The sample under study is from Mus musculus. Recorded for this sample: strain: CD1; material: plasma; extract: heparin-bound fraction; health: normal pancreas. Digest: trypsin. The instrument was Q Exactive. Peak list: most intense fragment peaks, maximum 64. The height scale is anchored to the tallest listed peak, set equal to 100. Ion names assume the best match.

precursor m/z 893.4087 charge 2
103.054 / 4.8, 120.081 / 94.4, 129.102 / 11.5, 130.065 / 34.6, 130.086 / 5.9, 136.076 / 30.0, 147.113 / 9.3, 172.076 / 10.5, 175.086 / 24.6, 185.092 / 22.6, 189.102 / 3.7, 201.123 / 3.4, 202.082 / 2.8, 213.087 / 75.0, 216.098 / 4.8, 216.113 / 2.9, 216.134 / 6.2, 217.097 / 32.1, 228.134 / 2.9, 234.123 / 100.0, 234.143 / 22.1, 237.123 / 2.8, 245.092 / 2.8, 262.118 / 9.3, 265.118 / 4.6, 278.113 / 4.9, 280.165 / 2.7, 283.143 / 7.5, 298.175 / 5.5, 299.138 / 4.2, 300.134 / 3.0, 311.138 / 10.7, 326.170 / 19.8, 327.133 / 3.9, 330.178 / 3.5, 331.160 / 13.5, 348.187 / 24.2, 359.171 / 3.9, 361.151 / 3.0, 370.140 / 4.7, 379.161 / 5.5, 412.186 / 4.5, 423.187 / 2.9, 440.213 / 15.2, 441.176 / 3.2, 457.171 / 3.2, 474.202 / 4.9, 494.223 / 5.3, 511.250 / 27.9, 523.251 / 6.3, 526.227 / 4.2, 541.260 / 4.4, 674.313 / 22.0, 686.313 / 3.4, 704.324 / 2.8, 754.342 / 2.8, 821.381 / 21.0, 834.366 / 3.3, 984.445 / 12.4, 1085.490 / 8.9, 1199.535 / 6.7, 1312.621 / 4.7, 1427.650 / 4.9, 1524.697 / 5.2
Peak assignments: y1 147.113, y2 234.143, y3 348.187, y4 511.250, y5 674.313, y6 821.381, y7 984.445, y8 1085.490, y9 1199.535, y10 1312.621, y11 1427.650, y12 1524.697, b2 262.118, b3 359.171, b4 474.202, y1-H2O 129.102, y1-NH3 130.086, y2-H2O 216.134, y3-H2O 330.178, y3-NH3 331.160, y4-NH3 494.223, y12-NH3²⁺ 754.342, b2-NH3 245.092, b4-NH3 457.171, a2 234.123, internal-PD-CO 185.092, internal-NS 202.082, internal-PD 213.087, internal-NT 216.098, internal-LN 228.134, internal-TY-CO 237.123, internal-TY 265.118, internal-YN 278.113, internal-YF-CO 283.143, internal-YY-CO 299.138, internal-YF 311.138, internal-PDL 326.170, internal-YY 327.133, internal-NTY-H2O 361.151, internal-NTY 379.161, internal-TYF 412.186, internal-PDLN 440.213, internal-YYN 441.176, internal-NTYF 526.227, internal-PDLNT 541.260, internal-PDLNTY 704.324, Imm-F 120.081, Imm-Y 136.076
Best match: NFPDLNTYFYYNSK (prob. 99%)
Calculated mass: 1784.8046 Da
Share of listed intensity explained: 82%
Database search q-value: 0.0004
Protein's organism: Mus musculus